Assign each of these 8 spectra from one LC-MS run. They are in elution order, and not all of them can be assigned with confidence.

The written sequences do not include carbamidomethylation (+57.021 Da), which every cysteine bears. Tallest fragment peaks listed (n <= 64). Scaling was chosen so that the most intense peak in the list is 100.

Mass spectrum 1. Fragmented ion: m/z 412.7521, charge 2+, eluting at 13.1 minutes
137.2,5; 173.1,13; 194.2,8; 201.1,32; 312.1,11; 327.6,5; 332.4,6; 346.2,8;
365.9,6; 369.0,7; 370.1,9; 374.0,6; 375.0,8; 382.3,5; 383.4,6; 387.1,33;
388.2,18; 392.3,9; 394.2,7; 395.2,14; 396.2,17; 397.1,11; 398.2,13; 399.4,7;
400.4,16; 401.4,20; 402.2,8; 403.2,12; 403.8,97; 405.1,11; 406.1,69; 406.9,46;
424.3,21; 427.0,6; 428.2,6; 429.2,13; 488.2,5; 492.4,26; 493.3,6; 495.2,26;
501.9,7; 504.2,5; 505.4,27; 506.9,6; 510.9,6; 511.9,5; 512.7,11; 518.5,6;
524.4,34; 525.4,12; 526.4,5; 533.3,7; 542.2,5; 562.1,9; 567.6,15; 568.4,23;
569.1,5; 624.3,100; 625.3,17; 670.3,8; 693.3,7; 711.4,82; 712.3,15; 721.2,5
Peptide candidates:
#1 ISEVLQK[Label:13C(6)15N(2)]	confident
Modified residues: a heavy SILAC label on K7
Molecular formula: C30[13C]6H65N7[15N]2O12
Matched intensity: 42%
Cleavages seen: 6 of 6
Protein: Cytoskeleton-associated protein 4 (CKAP4, Q07065)
Residues whose order the peaks leave open: none
Fragment matches:
137.2,5 <y1-H2O+>; 173.1,13 <a2+>; 194.2,8 <unassigned>; 201.1,32 <b2+>; 312.1,11 <b3-H2O+>; 327.6,5 <unassigned>; 332.4,6 <unassigned>; 346.2,8 <unassigned>;
365.9,6 <unassigned>; 369.0,7 <unassigned>; 370.1,9 <unassigned>; 374.0,6 <unassigned>; 375.0,8 <unassigned>; 382.3,5 <unassigned>; 383.4,6 <unassigned>; 387.1,33 <unassigned>;
388.2,18 <unassigned>; 392.3,9 <unassigned>; 394.2,7 <unassigned>; 395.2,14 <unassigned>; 396.2,17 <y3+>; 397.1,11 <unassigned>; 398.2,13 <unassigned>; 399.4,7 <unassigned>;
400.4,16 <unassigned>; 401.4,20 <unassigned>; 402.2,8 <unassigned>; 403.2,12 <unassigned>; 403.8,97 <p-H2O++>; 405.1,11 <unassigned>; 406.1,69 <unassigned>; 406.9,46 <unassigned>;
424.3,21 <unassigned>; 427.0,6 <unassigned>; 428.2,6 <unassigned>; 429.2,13 <b4+>; 488.2,5 <unassigned>; 492.4,26 <unassigned>; 493.3,6 <unassigned>; 495.2,26 <y4+>;
501.9,7 <unassigned>; 504.2,5 <unassigned>; 505.4,27 <unassigned>; 506.9,6 <unassigned>; 510.9,6 <unassigned>; 511.9,5 <unassigned>; 512.7,11 <unassigned>; 518.5,6 <unassigned>;
524.4,34 <unassigned>; 525.4,12 <unassigned>; 526.4,5 <unassigned>; 533.3,7 <unassigned>; 542.2,5 <b5+>; 562.1,9 <unassigned>; 567.6,15 <unassigned>; 568.4,23 <unassigned>;
569.1,5 <unassigned>; 624.3,100 <y5+>; 625.3,17 <y5+ isotope>; 670.3,8 <b6+>; 693.3,7 <y6-H2O+>; 711.4,82 <y6+>; 712.3,15 <y6+ isotope>; 721.2,5 <unassigned>

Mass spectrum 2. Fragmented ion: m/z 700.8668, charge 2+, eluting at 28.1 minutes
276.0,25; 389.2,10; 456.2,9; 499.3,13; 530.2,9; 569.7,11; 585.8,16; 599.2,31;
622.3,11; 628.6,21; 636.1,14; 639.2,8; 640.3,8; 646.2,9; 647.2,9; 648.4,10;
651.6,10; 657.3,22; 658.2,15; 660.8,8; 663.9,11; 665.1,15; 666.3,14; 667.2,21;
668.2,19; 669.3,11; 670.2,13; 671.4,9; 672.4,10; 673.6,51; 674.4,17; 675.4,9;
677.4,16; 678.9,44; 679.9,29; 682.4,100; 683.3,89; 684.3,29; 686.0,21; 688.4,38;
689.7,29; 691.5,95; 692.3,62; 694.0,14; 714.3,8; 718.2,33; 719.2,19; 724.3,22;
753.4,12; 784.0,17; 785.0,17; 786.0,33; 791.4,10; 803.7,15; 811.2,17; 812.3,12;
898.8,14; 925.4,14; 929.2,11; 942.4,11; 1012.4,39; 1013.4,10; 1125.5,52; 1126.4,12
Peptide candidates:
#1 FQLSNSGPNSTIK[Label:13C(6)15N(2)]	leaning
#2 FQLSNSGPNSTLK[Label:13C(6)15N(2)]	doubtful
Fragment matches under the best match:
276.0,25 <b2+>; 389.2,10 <b3+>; 456.2,9 <y4+>; 499.3,13 <unassigned>; 530.2,9 <unassigned>; 569.7,11 <unassigned>; 585.8,16 <unassigned>; 599.2,31 <unassigned>;
622.3,11 <unassigned>; 628.6,21 <unassigned>; 636.1,14 <unassigned>; 639.2,8 <unassigned>; 640.3,8 <unassigned>; 646.2,9 <unassigned>; 647.2,9 <unassigned>; 648.4,10 <unassigned>;
651.6,10 <unassigned>; 657.3,22 <unassigned>; 658.2,15 <unassigned>; 660.8,8 <unassigned>; 663.9,11 <unassigned>; 665.1,15 <unassigned>; 666.3,14 <unassigned>; 667.2,21 <y6+>;
668.2,19 <unassigned>; 669.3,11 <unassigned>; 670.2,13 <unassigned>; 671.4,9 <unassigned>; 672.4,10 <unassigned>; 673.6,51 <unassigned>; 674.4,17 <unassigned>; 675.4,9 <unassigned>;
677.4,16 <unassigned>; 678.9,44 <unassigned>; 679.9,29 <unassigned>; 682.4,100 <unassigned>; 683.3,89 <unassigned>; 684.3,29 <unassigned>; 686.0,21 <unassigned>; 688.4,38 <unassigned>;
689.7,29 <unassigned>; 691.5,95 <p-H2O++>; 692.3,62 <unassigned>; 694.0,14 <unassigned>; 714.3,8 <unassigned>; 718.2,33 <unassigned>; 719.2,19 <unassigned>; 724.3,22 <y7+>;
753.4,12 <unassigned>; 784.0,17 <unassigned>; 785.0,17 <unassigned>; 786.0,33 <unassigned>; 791.4,10 <unassigned>; 803.7,15 <unassigned>; 811.2,17 <unassigned>; 812.3,12 <unassigned>;
898.8,14 <unassigned>; 925.4,14 <y9+>; 929.2,11 <unassigned>; 942.4,11 <unassigned>; 1012.4,39 <y10+>; 1013.4,10 <y10+ isotope>; 1125.5,52 <y11+>; 1126.4,12 <y11+ isotope>

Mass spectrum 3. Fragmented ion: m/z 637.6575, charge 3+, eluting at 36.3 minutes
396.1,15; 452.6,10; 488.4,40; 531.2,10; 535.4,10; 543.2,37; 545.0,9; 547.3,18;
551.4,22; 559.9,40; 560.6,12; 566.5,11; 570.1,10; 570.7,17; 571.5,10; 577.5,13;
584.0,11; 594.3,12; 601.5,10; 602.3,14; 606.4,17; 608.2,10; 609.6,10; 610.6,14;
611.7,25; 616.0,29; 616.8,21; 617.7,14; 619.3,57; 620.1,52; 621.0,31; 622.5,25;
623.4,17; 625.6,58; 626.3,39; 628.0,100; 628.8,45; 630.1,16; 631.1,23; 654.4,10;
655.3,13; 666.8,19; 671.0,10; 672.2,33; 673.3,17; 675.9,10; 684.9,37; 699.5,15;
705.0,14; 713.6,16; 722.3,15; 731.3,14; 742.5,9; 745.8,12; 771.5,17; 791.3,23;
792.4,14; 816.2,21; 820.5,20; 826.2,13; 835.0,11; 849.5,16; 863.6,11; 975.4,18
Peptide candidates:
#1 WK[Label:13C(6)15N(2)]GENVSTTEVEGTLSR[Label:13C(6)15N(4)]	confident
Modified residues: a heavy SILAC label on K2 and a heavy SILAC label on R17
Molecular formula: C68[13C]12H129N17[15N]6O30
Matched intensity: 16%
Cleavages seen: 6 of 16
Protein: Long-chain fatty acid transport protein 4 (SLC27A4, Q6P1M0)
Residues whose order the peaks leave open: W1-V6, S7-E10, T14-L15, S16-R17
Fragment matches:
396.1,15 <unassigned>; 452.6,10 <unassigned>; 488.4,40 <unassigned>; 531.2,10 <unassigned>; 535.4,10 <unassigned>; 543.2,37 <y5+>; 545.0,9 <unassigned>; 547.3,18 <unassigned>;
551.4,22 <unassigned>; 559.9,40 <unassigned>; 560.6,12 <unassigned>; 566.5,11 <unassigned>; 570.1,10 <unassigned>; 570.7,17 <b10++>; 571.5,10 <unassigned>; 577.5,13 <unassigned>;
584.0,11 <unassigned>; 594.3,12 <unassigned>; 601.5,10 <unassigned>; 602.3,14 <unassigned>; 606.4,17 <unassigned>; 608.2,10 <unassigned>; 609.6,10 <unassigned>; 610.6,14 <unassigned>;
611.7,25 <unassigned>; 616.0,29 <unassigned>; 616.8,21 <unassigned>; 617.7,14 <unassigned>; 619.3,57 <unassigned>; 620.1,52 <unassigned>; 621.0,31 <unassigned>; 622.5,25 <unassigned>;
623.4,17 <unassigned>; 625.6,58 <unassigned>; 626.3,39 <unassigned>; 628.0,100 <unassigned>; 628.8,45 <unassigned>; 630.1,16 <unassigned>; 631.1,23 <unassigned>; 654.4,10 <unassigned>;
655.3,13 <unassigned>; 666.8,19 <unassigned>; 671.0,10 <unassigned>; 672.2,33 <y6+>; 673.3,17 <y6+ isotope>; 675.9,10 <unassigned>; 684.9,37 <b12++>; 699.5,15 <unassigned>;
705.0,14 <unassigned>; 713.6,16 <b13++>; 722.3,15 <b6+>; 731.3,14 <unassigned>; 742.5,9 <unassigned>; 745.8,12 <unassigned>; 771.5,17 <y7+>; 791.3,23 <unassigned>;
792.4,14 <unassigned>; 816.2,21 <unassigned>; 820.5,20 <b15++>; 826.2,13 <unassigned>; 835.0,11 <unassigned>; 849.5,16 <unassigned>; 863.6,11 <unassigned>; 975.4,18 <unassigned>

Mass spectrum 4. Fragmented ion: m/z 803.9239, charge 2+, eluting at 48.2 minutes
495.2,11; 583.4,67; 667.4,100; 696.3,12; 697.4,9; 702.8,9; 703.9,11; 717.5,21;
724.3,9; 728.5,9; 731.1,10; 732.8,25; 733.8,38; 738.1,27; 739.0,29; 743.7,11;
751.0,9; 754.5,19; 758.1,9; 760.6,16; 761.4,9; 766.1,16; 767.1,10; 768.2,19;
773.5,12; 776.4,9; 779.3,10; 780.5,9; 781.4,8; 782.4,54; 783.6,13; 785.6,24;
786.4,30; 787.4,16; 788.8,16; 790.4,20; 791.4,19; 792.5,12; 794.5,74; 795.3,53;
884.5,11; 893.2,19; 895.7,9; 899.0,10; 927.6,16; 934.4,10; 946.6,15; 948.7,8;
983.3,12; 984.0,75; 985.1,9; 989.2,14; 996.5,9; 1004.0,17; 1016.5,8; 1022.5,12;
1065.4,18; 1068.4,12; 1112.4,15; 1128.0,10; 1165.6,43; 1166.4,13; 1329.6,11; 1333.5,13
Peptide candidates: unidentified

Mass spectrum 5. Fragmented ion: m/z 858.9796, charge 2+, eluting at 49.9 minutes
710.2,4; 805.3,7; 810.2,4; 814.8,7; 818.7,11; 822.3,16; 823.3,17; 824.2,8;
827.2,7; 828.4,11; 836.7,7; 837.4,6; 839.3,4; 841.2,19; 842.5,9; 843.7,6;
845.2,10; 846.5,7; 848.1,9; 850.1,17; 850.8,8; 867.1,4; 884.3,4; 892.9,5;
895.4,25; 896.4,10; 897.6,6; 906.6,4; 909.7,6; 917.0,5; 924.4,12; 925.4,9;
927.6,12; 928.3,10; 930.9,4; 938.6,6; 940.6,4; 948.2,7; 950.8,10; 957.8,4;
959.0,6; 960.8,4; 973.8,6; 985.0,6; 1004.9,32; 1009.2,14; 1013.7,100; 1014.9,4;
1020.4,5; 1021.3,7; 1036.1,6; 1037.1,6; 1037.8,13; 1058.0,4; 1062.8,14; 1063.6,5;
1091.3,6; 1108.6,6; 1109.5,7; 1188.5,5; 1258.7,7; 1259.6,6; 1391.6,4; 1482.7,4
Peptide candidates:
#1 VK[Label:13C(6)15N(2)]EDENVPFLLVGNK[Label:13C(6)15N(2)]	doubtful
Fragment matches:
710.2,4 <unassigned>; 805.3,7 <b7-NH3+>; 810.2,4 <unassigned>; 814.8,7 <unassigned>; 818.7,11 <unassigned>; 822.3,16 <b7+>; 823.3,17 <unassigned>; 824.2,8 <unassigned>;
827.2,7 <unassigned>; 828.4,11 <unassigned>; 836.7,7 <unassigned>; 837.4,6 <unassigned>; 839.3,4 <unassigned>; 841.2,19 <unassigned>; 842.5,9 <unassigned>; 843.7,6 <unassigned>;
845.2,10 <unassigned>; 846.5,7 <unassigned>; 848.1,9 <unassigned>; 850.1,17 <p-H2O++>; 850.8,8 <unassigned>; 867.1,4 <unassigned>; 884.3,4 <unassigned>; 892.9,5 <unassigned>;
895.4,25 <y8+>; 896.4,10 <y8+ isotope>; 897.6,6 <unassigned>; 906.6,4 <unassigned>; 909.7,6 <unassigned>; 917.0,5 <unassigned>; 924.4,12 <unassigned>; 925.4,9 <unassigned>;
927.6,12 <unassigned>; 928.3,10 <unassigned>; 930.9,4 <unassigned>; 938.6,6 <unassigned>; 940.6,4 <unassigned>; 948.2,7 <unassigned>; 950.8,10 <unassigned>; 957.8,4 <unassigned>;
959.0,6 <unassigned>; 960.8,4 <unassigned>; 973.8,6 <unassigned>; 985.0,6 <unassigned>; 1004.9,32 <unassigned>; 1009.2,14 <unassigned>; 1013.7,100 <unassigned>; 1014.9,4 <unassigned>;
1020.4,5 <unassigned>; 1021.3,7 <unassigned>; 1036.1,6 <unassigned>; 1037.1,6 <unassigned>; 1037.8,13 <unassigned>; 1058.0,4 <unassigned>; 1062.8,14 <unassigned>; 1063.6,5 <unassigned>;
1091.3,6 <unassigned>; 1108.6,6 <y10+>; 1109.5,7 <unassigned>; 1188.5,5 <unassigned>; 1258.7,7 <unassigned>; 1259.6,6 <unassigned>; 1391.6,4 <b12+>; 1482.7,4 <unassigned>

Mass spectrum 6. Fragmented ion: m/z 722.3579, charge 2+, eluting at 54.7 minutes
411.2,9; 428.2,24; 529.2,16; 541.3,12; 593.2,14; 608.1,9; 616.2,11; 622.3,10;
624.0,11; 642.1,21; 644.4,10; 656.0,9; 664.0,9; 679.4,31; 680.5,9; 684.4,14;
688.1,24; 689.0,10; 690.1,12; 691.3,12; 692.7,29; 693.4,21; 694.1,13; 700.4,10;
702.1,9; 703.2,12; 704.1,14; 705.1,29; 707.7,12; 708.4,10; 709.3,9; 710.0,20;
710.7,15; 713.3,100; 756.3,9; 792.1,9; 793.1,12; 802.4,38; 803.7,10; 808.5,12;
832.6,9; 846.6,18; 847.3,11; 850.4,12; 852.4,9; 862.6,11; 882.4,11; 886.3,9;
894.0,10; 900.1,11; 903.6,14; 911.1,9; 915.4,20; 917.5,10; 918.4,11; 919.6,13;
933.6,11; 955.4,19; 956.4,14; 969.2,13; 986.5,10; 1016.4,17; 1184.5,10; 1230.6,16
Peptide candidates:
#1 NVDEAINFINER[Label:13C(6)15N(4)]	confident
Modified residues: a heavy SILAC label on R12
Molecular formula: C55[13C]6H96N14[15N]4O22
Matched intensity: 32%
Cleavages seen: 7 of 11
Protein: Aldehyde dehydrogenase family 3 member A2 (ALDH3A2, P51648)
Residues whose order the peaks leave open: N1-V2, D3-E4, N10-R12
Fragment matches:
411.2,9 <unassigned>; 428.2,24 <y3+>; 529.2,16 <b5+>; 541.3,12 <y4+>; 593.2,14 <unassigned>; 608.1,9 <unassigned>; 616.2,11 <unassigned>; 622.3,10 <unassigned>;
624.0,11 <unassigned>; 642.1,21 <b6+>; 644.4,10 <unassigned>; 656.0,9 <unassigned>; 664.0,9 <unassigned>; 679.4,31 <unassigned>; 680.5,9 <unassigned>; 684.4,14 <unassigned>;
688.1,24 <unassigned>; 689.0,10 <unassigned>; 690.1,12 <unassigned>; 691.3,12 <unassigned>; 692.7,29 <unassigned>; 693.4,21 <unassigned>; 694.1,13 <unassigned>; 700.4,10 <unassigned>;
702.1,9 <unassigned>; 703.2,12 <unassigned>; 704.1,14 <unassigned>; 705.1,29 <unassigned>; 707.7,12 <unassigned>; 708.4,10 <unassigned>; 709.3,9 <unassigned>; 710.0,20 <unassigned>;
710.7,15 <unassigned>; 713.3,100 <p-H2O++>; 756.3,9 <b7+>; 792.1,9 <unassigned>; 793.1,12 <unassigned>; 802.4,38 <y6+>; 803.7,10 <unassigned>; 808.5,12 <unassigned>;
832.6,9 <unassigned>; 846.6,18 <unassigned>; 847.3,11 <unassigned>; 850.4,12 <unassigned>; 852.4,9 <unassigned>; 862.6,11 <unassigned>; 882.4,11 <unassigned>; 886.3,9 <b8-NH3+>;
894.0,10 <unassigned>; 900.1,11 <unassigned>; 903.6,14 <b8+>; 911.1,9 <unassigned>; 915.4,20 <y7+>; 917.5,10 <unassigned>; 918.4,11 <unassigned>; 919.6,13 <unassigned>;
933.6,11 <unassigned>; 955.4,19 <unassigned>; 956.4,14 <unassigned>; 969.2,13 <unassigned>; 986.5,10 <y8+>; 1016.4,17 <b9+>; 1184.5,10 <unassigned>; 1230.6,16 <y10+>

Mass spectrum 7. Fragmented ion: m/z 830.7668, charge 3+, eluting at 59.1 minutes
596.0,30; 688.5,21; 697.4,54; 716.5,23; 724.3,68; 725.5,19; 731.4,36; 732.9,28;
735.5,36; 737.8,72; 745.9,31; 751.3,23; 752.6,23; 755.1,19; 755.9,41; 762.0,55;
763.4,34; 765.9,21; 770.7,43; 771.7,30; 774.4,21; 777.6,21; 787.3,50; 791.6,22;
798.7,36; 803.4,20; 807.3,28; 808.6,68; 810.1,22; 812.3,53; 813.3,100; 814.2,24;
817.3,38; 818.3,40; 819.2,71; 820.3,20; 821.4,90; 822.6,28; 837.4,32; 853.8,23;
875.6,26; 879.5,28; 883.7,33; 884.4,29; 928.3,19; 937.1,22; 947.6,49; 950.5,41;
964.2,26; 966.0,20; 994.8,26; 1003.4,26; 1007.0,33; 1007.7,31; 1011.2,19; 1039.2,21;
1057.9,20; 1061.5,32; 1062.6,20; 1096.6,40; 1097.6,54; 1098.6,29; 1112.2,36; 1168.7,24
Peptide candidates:
#1 WEDR[Label:13C(6)15N(4)]GPSGQGQGQFLIQQVTLK[Label:13C(6)15N(2)]	fairly confident
Modified residues: a heavy SILAC label on R4 and a heavy SILAC label on K22
Molecular formula: C97[13C]12H170N26[15N]6O34
Matched intensity: 26%
Cleavages seen: 10 of 21
Protein: Mannosyl-oligosaccharide glucosidase (MOGS, Q13724)
Residues whose order the peaks leave open: W1-R4, G5-P6, S7-G8, Q9-Q13, Q17-V19
Fragment matches:
596.0,30 <unassigned>; 688.5,21 <unassigned>; 697.4,54 <b13++>; 716.5,23 <unassigned>; 724.3,68 <y6+>; 725.5,19 <y6+ isotope>; 731.4,36 <unassigned>; 732.9,28 <unassigned>;
735.5,36 <unassigned>; 737.8,72 <unassigned>; 745.9,31 <unassigned>; 751.3,23 <b6+>; 752.6,23 <unassigned>; 755.1,19 <unassigned>; 755.9,41 <unassigned>; 762.0,55 <unassigned>;
763.4,34 <unassigned>; 765.9,21 <unassigned>; 770.7,43 <b14++>; 771.7,30 <unassigned>; 774.4,21 <unassigned>; 777.6,21 <unassigned>; 787.3,50 <unassigned>; 791.6,22 <unassigned>;
798.7,36 <y14++>; 803.4,20 <unassigned>; 807.3,28 <unassigned>; 808.6,68 <unassigned>; 810.1,22 <unassigned>; 812.3,53 <unassigned>; 813.3,100 <unassigned>; 814.2,24 <unassigned>;
817.3,38 <unassigned>; 818.3,40 <unassigned>; 819.2,71 <unassigned>; 820.3,20 <unassigned>; 821.4,90 <unassigned>; 822.6,28 <unassigned>; 837.4,32 <y7+>; 853.8,23 <unassigned>;
875.6,26 <unassigned>; 879.5,28 <unassigned>; 883.7,33 <b16++>; 884.4,29 <unassigned>; 928.3,19 <unassigned>; 937.1,22 <unassigned>; 947.6,49 <y18++>; 950.5,41 <y8+>;
964.2,26 <unassigned>; 966.0,20 <unassigned>; 994.8,26 <unassigned>; 1003.4,26 <unassigned>; 1007.0,33 <unassigned>; 1007.7,31 <unassigned>; 1011.2,19 <unassigned>; 1039.2,21 <unassigned>;
1057.9,20 <unassigned>; 1061.5,32 <b19++>; 1062.6,20 <unassigned>; 1096.6,40 <unassigned>; 1097.6,54 <y9+>; 1098.6,29 <y9+ isotope>; 1112.2,36 <b20++>; 1168.7,24 <b21++>

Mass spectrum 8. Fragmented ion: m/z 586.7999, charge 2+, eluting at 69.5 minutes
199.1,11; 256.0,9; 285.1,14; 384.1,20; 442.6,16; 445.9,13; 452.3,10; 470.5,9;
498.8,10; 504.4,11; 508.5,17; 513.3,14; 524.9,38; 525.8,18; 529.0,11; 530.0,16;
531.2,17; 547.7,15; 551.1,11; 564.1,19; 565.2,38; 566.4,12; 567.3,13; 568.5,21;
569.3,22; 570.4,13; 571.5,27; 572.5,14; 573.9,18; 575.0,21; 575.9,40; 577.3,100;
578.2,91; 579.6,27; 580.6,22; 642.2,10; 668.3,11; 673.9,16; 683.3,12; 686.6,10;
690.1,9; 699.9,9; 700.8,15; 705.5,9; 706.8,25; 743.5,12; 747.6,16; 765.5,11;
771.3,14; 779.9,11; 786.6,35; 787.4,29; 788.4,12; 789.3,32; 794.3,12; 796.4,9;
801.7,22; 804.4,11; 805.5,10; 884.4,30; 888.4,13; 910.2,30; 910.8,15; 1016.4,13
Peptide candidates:
#1 [Carbamyl]-IGAVEEELNR	fairly confident
Modified residues: carbamylation on the N-terminus
Molecular formula: C48H81N15O19
Matched intensity: 13%
Cleavages seen: 6 of 9
Protein: Kinesin-like protein KIF11 (KIF11, P52732)
Residues whose order the peaks leave open: G2-A3, N9-R10
Fragment matches:
199.1,11 <unassigned>; 256.0,9 <unassigned>; 285.1,14 <b3+>; 384.1,20 <b4+>; 442.6,16 <unassigned>; 445.9,13 <unassigned>; 452.3,10 <unassigned>; 470.5,9 <unassigned>;
498.8,10 <unassigned>; 504.4,11 <unassigned>; 508.5,17 <unassigned>; 513.3,14 <unassigned>; 524.9,38 <unassigned>; 525.8,18 <unassigned>; 529.0,11 <unassigned>; 530.0,16 <unassigned>;
531.2,17 <y4+>; 547.7,15 <unassigned>; 551.1,11 <unassigned>; 564.1,19 <unassigned>; 565.2,38 <unassigned>; 566.4,12 <unassigned>; 567.3,13 <unassigned>; 568.5,21 <unassigned>;
569.3,22 <unassigned>; 570.4,13 <unassigned>; 571.5,27 <unassigned>; 572.5,14 <unassigned>; 573.9,18 <unassigned>; 575.0,21 <unassigned>; 575.9,40 <unassigned>; 577.3,100 <unassigned>;
578.2,91 <unassigned>; 579.6,27 <unassigned>; 580.6,22 <unassigned>; 642.2,10 <b6+>; 668.3,11 <unassigned>; 673.9,16 <unassigned>; 683.3,12 <unassigned>; 686.6,10 <unassigned>;
690.1,9 <unassigned>; 699.9,9 <unassigned>; 700.8,15 <unassigned>; 705.5,9 <unassigned>; 706.8,25 <unassigned>; 743.5,12 <unassigned>; 747.6,16 <unassigned>; 765.5,11 <unassigned>;
771.3,14 <b7+>; 779.9,11 <unassigned>; 786.6,35 <unassigned>; 787.4,29 <unassigned>; 788.4,12 <unassigned>; 789.3,32 <y6+>; 794.3,12 <unassigned>; 796.4,9 <unassigned>;
801.7,22 <unassigned>; 804.4,11 <unassigned>; 805.5,10 <unassigned>; 884.4,30 <b8+>; 888.4,13 <y7+>; 910.2,30 <unassigned>; 910.8,15 <unassigned>; 1016.4,13 <y9+>

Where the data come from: This one is from Homo sapiens. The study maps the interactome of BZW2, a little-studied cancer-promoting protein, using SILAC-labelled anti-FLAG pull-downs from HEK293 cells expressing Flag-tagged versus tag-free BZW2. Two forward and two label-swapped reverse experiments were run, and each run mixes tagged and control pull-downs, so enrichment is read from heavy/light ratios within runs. The protease used was trypsin. Fragmentation was carried out by CID, with Orbitrap Fusion as the instrument. Fragment tolerance: 0.5 m/z.